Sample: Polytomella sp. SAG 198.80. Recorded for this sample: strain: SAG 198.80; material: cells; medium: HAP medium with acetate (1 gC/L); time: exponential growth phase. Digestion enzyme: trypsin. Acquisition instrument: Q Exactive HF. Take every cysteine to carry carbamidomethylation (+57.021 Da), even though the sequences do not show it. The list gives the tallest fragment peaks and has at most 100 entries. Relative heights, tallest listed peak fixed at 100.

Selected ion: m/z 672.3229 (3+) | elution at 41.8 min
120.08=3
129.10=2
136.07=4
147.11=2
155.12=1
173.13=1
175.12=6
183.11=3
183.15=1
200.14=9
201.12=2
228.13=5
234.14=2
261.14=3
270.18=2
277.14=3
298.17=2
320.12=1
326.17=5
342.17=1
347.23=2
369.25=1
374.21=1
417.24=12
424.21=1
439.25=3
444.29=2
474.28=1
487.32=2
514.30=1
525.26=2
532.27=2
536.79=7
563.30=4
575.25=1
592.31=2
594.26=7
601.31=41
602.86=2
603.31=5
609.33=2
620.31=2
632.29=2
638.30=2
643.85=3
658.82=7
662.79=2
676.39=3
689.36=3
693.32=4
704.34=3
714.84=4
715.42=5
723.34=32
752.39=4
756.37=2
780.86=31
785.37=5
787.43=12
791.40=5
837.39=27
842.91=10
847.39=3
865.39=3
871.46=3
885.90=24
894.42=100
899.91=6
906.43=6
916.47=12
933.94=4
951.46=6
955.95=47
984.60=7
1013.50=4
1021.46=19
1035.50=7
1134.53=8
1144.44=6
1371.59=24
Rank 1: NLNLDEDEREALADLER (prob. 99%)
Monoisotopic mass: 2013.9603 Da | Matched intensity: 55% | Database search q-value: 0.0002 | Protein match: Uncharacterized protein (PPAR00522_LOCUS11926, A0A7S0YH06) | Protein positions: 205-221 | Precursor neutral mass: 2013.947 Da
Identified fragments: 175.12 [y1+], 200.14 [a2+], 228.13 [b2+], 342.17 [b3+], 417.24 [y3+], 532.27 [y4+], 536.79 [y9++], 592.31 [y10-H2O++], 601.31 [y10++], 603.31 [y5+], 658.82 [y11++], 723.34 [y12++], 780.86 [y13++], 787.43 [y7+], 837.39 [y14++], 885.90 [y15-NH3++], 894.42 [y15++], 916.47 [y8+]